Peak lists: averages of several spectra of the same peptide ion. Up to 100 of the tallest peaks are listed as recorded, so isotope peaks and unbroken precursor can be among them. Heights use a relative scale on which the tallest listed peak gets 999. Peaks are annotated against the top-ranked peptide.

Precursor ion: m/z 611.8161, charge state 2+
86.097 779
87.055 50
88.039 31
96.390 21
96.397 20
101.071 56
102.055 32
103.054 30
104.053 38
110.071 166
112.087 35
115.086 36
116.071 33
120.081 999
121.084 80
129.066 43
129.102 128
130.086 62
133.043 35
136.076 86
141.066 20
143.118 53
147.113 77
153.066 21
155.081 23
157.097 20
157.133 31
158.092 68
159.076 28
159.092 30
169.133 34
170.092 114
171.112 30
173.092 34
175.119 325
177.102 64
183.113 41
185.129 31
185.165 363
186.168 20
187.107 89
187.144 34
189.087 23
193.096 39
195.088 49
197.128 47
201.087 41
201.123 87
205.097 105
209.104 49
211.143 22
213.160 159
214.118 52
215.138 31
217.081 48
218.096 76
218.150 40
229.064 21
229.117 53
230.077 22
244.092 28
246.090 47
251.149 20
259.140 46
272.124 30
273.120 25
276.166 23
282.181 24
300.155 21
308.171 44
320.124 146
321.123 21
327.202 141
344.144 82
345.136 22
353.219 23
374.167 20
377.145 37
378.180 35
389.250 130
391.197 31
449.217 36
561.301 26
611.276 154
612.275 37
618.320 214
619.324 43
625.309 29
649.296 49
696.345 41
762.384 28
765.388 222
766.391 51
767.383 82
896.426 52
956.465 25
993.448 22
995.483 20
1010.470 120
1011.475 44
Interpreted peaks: 175.12 [y1], 276.17 [y2], 389.25 [y3], 561.30 [y5], 618.32 [y6], 765.39 [y7], 896.43 [y8], 1010.47 [y9], 213.16 [b2], 327.20 [b3], 158.09 [y1-NH3], 259.14 [y2-NH3], 993.45 [y9-NH3], 185.17 [a2], 177.10 [int FG-CO], 187.14 [int LT-CO], 197.13 [int LT-H2O], 201.12 [int DL-CO], 205.10 [int FG], 214.12 [int VN], 215.14 [int LT], 218.10 [int NM-CO], 229.12 [int DL], 230.08 [int GGD], 246.09 [int NM], 377.15 [int FGGD], 86.10 [imm(L/I)], 87.06 [imm(N)], 88.04 [imm(D)], 104.05 [imm(M)], 112.09 [imm(R-NH3)], 120.08 [imm(F)], 121.08 [imm(F) M+1], 186.17 [a2 M+1], 619.32 [y6 M+1], 766.39 [y7 M+1], 1011.48 [y9 M+1]
Best candidate: LVNMFGGDLTR, 99%
Modifications: none
Chemical formula: C53H87N15O16S
Theoretical neutral mass: 1221.6176 Da
Bonds covered: 8 of 10
Source protein: Protein YhcC (yhcC, P0ADW6)
Protein positions: 6-16
Species: Escherichia coli

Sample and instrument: Organism of origin: Escherichia coli. These are HCD spectra.